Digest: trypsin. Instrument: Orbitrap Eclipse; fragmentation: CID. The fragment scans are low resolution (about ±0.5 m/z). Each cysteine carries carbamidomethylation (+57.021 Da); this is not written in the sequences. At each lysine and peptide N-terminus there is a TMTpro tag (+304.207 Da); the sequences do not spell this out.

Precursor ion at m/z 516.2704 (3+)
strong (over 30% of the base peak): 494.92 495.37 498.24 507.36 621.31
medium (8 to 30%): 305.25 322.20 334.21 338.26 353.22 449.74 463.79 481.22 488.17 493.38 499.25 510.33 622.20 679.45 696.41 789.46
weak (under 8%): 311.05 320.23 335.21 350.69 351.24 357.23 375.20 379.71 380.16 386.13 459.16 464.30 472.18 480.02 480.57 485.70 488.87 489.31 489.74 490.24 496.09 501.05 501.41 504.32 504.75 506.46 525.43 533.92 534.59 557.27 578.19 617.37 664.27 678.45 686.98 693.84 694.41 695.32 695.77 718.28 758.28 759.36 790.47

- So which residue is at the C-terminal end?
  Residue: arginine (R).

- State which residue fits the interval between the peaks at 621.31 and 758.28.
  The step is 136.97; histidine (H) has residue mass 137.06 and matches it.

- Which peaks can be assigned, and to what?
  621.31 y5, 758.28 y6, 617.37 b4, 789.46 b6, 463.79 b7^2, 510.33 prec-H2O^3, 622.20 y5+i, 759.36 y6+i, 790.47 b6+i

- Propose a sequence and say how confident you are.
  {"SPGATAHPM[Oxidation]TTR": "99%"}